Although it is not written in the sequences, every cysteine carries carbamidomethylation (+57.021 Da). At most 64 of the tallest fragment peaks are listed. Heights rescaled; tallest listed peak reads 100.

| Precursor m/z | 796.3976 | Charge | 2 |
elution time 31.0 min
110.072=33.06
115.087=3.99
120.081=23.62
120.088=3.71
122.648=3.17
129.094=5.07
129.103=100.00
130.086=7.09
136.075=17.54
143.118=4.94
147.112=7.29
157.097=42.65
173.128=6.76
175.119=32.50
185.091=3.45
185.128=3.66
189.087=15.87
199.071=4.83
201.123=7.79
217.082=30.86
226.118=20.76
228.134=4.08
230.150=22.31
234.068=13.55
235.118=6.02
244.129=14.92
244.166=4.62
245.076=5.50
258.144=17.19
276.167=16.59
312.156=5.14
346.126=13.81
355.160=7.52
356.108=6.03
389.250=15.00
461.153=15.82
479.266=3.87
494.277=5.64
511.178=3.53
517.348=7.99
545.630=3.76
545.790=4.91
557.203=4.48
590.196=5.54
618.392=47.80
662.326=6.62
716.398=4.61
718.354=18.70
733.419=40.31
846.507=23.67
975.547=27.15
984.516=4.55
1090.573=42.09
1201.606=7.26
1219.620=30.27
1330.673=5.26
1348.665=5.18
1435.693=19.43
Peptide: (+43.01)-ISEEDELDTKLTR (confidence 0.99)
Formula: C65H110N18O28; Theoretical neutral mass: 1590.7737 Da; Share of listed intensity explained: 74%; Stretches of unproven order: none
Fragment annotation: a1 at 129.103; b1 at 157.097; y1 at 175.119; internal SE-CO at 189.087; internal SE-H2O at 199.071; internal SE at 217.082; b2-H2O at 226.118; internal TK at 230.150; b2 at 244.129; internal ED at 245.076; y2 at 276.167; internal SEE at 346.126; b3-H2O at 355.160; y3 at 389.250; internal SEED at 461.153; y8-H2O^2+ at 479.266; y4 at 517.348; y9^2+ at 545.790; y5 at 618.392; y6-NH3 at 716.398; y12^2+ at 718.354; y6 at 733.419; y7 at 846.507; y8 at 975.547; y9 at 1090.573; y10-H2O at 1201.606; y10 at 1219.620; y11 at 1348.665; y12 at 1435.693

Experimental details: organism=Homo sapiens. The sample: material: lung tissue; clinical group: adjacent non-tumor lung; method: label-free LC-MS/MS, Q Exactive, basic reversed-phase fractionation; fraction: bRPLC fraction 11. Proteins were cut into peptides with trypsin. Tandem mass spectra were obtained by HCD.